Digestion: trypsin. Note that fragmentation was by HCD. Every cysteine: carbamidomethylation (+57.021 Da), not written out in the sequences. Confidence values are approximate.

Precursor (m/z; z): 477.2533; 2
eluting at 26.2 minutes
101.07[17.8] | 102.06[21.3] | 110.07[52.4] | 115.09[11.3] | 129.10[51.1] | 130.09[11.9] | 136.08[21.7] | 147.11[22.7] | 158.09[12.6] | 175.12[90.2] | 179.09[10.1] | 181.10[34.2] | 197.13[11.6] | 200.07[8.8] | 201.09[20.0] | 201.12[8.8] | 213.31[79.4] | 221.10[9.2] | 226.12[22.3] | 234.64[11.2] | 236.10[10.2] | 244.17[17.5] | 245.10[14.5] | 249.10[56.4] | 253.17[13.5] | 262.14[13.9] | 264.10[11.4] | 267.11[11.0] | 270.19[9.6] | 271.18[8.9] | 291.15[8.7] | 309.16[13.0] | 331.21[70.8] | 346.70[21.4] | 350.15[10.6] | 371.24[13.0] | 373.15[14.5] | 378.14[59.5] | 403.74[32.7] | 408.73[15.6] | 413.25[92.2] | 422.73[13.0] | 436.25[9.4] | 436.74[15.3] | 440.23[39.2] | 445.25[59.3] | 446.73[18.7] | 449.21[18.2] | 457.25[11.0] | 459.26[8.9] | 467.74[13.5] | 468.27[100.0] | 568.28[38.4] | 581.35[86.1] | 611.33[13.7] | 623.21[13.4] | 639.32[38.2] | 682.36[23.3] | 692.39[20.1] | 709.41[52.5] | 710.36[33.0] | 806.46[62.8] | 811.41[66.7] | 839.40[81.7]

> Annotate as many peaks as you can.
175.12 is y1+ +R, 331.21 is y3+ +GV, 468.27 is y4+ +H, 234.64 is y4++, 581.35 is y5+ +L, 709.41 is y6+ +Q, 806.46 is y7+ +P, 403.74 is y7++, 245.10 is b2+ +M(ox)P, 373.15 is b3+ +Q, 158.09 is y1-NH3+, 692.39 is y6-NH3+, 346.70 is y6-NH3++, 181.10 is b2-CH4SO+, 309.16 is b3-CH4SO+, 445.25 is precursor-CH4SO++, 101.07 is Q immonium, 110.07 is H immonium

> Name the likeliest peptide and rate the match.
M(ox)PQLHGVR (confident)

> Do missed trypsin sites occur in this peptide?
It has none.

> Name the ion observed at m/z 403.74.
Peak at m/z 403.74, assigned y7++: the last 7 residues (PQLHGVR), charge 2+.